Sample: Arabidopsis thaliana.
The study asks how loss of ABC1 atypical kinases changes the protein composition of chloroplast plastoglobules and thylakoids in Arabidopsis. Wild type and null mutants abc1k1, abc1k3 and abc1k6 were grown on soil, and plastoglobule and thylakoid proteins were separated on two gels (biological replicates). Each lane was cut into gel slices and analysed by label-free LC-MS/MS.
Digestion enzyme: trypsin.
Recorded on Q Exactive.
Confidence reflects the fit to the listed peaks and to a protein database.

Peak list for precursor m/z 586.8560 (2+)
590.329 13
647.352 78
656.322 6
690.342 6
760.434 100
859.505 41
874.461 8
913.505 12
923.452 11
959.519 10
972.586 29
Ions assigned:
760.434	y8
647.352	y7
859.505	y9
972.586	y10
590.329	y6
Sequences that fit:
1. SILVIGSIGTGR: fairly high
Modifications: none
Precursor mass error: +4.2 ppm
Intensity explained: 83%
Precursor neutral mass: 1171.697 Da